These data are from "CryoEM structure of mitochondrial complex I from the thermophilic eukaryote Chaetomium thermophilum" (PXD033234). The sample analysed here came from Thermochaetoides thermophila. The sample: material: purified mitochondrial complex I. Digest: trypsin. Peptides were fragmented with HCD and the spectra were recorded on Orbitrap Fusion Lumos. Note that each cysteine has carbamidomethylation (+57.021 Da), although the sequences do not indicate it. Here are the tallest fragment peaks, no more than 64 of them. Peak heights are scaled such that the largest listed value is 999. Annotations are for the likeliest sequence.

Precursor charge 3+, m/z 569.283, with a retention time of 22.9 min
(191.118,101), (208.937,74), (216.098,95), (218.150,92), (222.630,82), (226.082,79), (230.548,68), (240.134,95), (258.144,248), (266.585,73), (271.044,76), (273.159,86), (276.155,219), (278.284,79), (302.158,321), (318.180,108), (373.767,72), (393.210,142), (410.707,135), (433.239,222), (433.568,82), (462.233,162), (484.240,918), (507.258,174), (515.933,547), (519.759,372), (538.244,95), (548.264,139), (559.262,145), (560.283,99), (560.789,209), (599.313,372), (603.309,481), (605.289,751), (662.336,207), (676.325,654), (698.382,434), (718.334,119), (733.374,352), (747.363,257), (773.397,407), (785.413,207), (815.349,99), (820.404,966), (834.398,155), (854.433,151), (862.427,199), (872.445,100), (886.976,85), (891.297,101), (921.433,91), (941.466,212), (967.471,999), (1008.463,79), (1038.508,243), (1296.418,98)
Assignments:
218.15  y2
433.24  y4
548.26  y5
605.29  y6
676.33  y7
747.36  y8
834.40  y9
921.43  y10
1008.46  y11
599.31  b5
698.38  b6
785.41  b7
393.21  b7++
872.45  b8
854.43  b8-H2O
941.47  b9-H2O
Best match: IRAEEVSSSAAGDSQAK
Confidence: very strong
Other contenders: none found
Elemental formula: C68H116N22O29 | Theoretical neutral mass: 1704.8279 Da | Backbone bonds with an ion: 10 of 16 | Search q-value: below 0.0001 | From protein: TATA element modulatory factor 1 TATA binding domain-containing protein (CTHT_0008890, G0S064) | Observed mass: 1704.827 Da | Order taken from the database: I1-E5, S14-Q15, A16-K17